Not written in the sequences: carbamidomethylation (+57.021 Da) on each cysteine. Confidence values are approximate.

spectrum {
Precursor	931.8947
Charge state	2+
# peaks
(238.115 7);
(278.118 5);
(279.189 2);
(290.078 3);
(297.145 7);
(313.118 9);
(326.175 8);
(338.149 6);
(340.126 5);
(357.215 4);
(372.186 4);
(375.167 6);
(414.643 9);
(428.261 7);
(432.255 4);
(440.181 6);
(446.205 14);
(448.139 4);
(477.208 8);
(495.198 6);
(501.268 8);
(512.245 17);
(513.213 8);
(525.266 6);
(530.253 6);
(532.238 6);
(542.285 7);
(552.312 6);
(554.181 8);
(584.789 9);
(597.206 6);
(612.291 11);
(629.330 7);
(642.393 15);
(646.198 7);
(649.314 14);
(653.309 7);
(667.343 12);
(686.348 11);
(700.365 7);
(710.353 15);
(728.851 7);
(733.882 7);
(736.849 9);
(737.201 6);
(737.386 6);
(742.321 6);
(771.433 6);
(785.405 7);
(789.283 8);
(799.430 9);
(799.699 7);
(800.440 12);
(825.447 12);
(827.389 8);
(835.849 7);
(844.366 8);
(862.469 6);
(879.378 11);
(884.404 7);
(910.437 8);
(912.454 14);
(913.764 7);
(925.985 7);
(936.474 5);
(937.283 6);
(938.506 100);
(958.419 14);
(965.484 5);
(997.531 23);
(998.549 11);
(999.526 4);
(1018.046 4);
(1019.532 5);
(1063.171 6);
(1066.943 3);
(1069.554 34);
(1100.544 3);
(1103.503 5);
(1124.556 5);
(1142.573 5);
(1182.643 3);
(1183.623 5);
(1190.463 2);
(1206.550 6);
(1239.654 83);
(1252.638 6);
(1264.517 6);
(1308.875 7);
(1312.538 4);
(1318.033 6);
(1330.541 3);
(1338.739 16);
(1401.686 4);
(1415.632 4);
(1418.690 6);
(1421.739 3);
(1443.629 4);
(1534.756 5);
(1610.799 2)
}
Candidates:
1) (+42.01)-M(+15.99)EECEEPEEPISLGR (very likely)
Calculated mass: 1861.7710 Da | Mass error: +2.1 ppm | Explained intensity: 7% | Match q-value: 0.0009 | Organism: Mus musculus | Observed mass: 1861.775 Da | Stretches of unproven order: M1-E3, C4-E5, P7-E8, P10-I11, S12-R15
Fragment annotation:
432.26  y4
448.14  b3
642.39  y6
737.20  b5
771.43  y7
997.53  y9
1415.63  y12

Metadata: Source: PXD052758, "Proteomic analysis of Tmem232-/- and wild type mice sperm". Taxonomy: Mus musculus. Conditions of this sample: material: sperm from caudal epididymis; time: 8 weeks old; multiplexed genotypes: Tmem232 knockout and wild type. The proteins were cleaved with trypsin. Spectrometer: timsTOF Pro. Charge deconvolution was applied to those fragments whose charge was readable.